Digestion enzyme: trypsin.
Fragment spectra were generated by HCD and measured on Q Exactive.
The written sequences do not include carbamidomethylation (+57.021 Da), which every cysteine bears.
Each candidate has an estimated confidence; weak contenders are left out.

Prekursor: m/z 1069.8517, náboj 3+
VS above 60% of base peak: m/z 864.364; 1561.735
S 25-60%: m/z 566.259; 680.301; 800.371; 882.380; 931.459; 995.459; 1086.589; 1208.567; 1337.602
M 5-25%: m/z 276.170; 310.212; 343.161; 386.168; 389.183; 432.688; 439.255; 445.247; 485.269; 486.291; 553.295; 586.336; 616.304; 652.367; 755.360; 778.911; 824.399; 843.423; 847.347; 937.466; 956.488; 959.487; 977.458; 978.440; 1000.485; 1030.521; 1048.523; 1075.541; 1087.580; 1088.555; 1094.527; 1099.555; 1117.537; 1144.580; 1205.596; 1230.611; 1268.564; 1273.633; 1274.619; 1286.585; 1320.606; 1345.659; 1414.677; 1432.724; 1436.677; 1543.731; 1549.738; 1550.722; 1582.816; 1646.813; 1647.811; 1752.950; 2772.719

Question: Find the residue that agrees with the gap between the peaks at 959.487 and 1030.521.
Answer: Observed difference: 71.034. Matching residue: alanine (A). Residue mass: 71.037.

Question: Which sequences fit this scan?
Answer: FKPLAGTDEASLDSEPLVENVLW[Oxidation]NGNM[Oxidation]TK, probability 90%

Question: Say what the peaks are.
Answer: 566.259 is y5 | 680.301 is y6 | 882.380 is y7 | 995.459 is y8 | 1094.527 is y9 | 1208.567 is y10 | 1337.602 is y11 | 1436.677 is y12 | 1646.813 is y14 | 276.170 is b2 | 959.487 is b9 | 1030.521 is b10 | 1117.537 is b11 | 1345.659 is b13 | 1561.735 is b15 | 1000.485 is b19++ | 616.304 is y6-CH4SO | 864.364 is y7-H2O | 432.688 is y7-H2O++ | 931.459 is y8-CH4SO | 977.458 is y8-H2O | 978.440 is y8-NH3 | 1582.816 is y14-CH4SO | 1099.555 is b11-H2O | 1414.677 is b14-H2O | 1543.731 is b15-H2O | 1048.523 is b20-H2O++ | 310.212 is PLV internal | 343.161 is VEN internal | 439.255 is EPLV internal | 553.295 is PLVEN internal | 652.367 is PLVENV internal | 1647.811 is y14 iso1

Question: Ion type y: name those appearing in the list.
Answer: y5, y6, y7, y8, y9, y10, y11, y12 and y14.